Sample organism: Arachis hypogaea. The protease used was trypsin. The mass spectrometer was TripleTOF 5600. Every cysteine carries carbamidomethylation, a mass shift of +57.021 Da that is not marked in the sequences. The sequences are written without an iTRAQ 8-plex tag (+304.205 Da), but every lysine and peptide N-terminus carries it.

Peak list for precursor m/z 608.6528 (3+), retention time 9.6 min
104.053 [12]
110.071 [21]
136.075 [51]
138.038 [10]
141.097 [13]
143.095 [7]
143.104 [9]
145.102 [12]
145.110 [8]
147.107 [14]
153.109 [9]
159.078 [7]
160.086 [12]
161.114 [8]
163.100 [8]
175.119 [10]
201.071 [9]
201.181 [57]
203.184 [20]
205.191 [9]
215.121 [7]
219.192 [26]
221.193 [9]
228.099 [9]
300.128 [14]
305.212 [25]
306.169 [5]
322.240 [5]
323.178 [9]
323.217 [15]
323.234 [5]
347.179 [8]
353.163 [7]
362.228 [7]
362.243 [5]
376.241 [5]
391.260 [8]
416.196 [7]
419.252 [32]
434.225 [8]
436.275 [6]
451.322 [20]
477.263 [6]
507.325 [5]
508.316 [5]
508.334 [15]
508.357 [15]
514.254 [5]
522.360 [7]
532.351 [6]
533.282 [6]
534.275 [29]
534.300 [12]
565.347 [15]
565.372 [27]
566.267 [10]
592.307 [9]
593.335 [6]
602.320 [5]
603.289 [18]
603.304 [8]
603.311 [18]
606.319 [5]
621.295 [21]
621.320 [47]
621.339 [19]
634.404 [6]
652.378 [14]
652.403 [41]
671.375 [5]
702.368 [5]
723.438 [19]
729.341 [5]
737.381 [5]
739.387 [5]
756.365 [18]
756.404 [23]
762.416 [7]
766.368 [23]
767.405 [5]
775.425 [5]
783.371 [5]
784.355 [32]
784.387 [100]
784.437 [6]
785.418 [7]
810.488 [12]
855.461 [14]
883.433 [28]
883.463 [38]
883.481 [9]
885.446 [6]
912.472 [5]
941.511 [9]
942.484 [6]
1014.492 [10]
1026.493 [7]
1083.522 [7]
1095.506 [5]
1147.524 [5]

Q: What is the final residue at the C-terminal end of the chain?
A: K, that is, lysine.

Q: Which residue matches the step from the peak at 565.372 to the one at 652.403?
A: gap=87.031; residue=serine (S); residue mass=87.032

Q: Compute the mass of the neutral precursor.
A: Multiplying (m/z − 1.00728) by 3 gives a neutral mass of 1822.937 Da.

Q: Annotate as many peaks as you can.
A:
immonium M: 104.05
immonium Y: 136.08
cleaved tag: 305.21
y5++: 362.23
a1+: 391.26
b1+: 419.25
y1+: 451.32
y2+: 508.33
b2+: 534.28
y3+: 565.37
a3+: 593.34
y9++: 602.32
b3-H2O+: 603.30
b3+: 621.32
y4+: 652.40
y5+: 723.44
b4-H2O+: 766.37
b4+: 784.39
a5+: 855.46
b5+: 883.43
y7+: 941.51
b6+: 1014.49
b7-H2O+: 1083.52

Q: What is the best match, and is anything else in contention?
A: NDSYVMSASGGK
Confidence: almost certain